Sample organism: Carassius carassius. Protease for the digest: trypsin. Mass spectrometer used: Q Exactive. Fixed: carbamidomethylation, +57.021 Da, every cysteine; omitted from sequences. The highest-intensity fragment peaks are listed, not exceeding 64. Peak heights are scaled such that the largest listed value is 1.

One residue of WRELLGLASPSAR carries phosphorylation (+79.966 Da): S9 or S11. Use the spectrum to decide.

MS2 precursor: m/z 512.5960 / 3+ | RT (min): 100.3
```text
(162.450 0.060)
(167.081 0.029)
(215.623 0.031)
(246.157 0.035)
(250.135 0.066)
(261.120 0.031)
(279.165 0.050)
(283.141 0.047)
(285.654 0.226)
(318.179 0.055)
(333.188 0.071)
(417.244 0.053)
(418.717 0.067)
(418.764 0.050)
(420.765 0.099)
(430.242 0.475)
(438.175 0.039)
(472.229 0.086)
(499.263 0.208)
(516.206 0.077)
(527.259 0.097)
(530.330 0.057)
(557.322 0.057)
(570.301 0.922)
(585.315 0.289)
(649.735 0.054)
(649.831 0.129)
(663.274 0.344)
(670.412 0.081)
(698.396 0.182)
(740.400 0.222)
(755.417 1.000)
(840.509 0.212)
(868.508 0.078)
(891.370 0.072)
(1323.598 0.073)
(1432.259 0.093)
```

y4^2 at 215.623, y3 at 333.188 and y4 at 430.242 can be explained by S9 but not by S11. The modification sits at S9, so the peptide is WRELLGLAS[Phospho]PSAR.

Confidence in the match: confident, 99%
Interpreted peaks:
  755.417 b6
  570.301 y6-98
  430.242 y4
  585.315 b4
  285.654 y6-98^2
  740.400 y8-98
  840.509 a7
  499.263 y5-98
  698.396 b5
  472.229 b3
  868.508 b7
  333.188 y3
  250.135 y5-98^2
  557.322 a4
  246.157 y2
  215.623 y4^2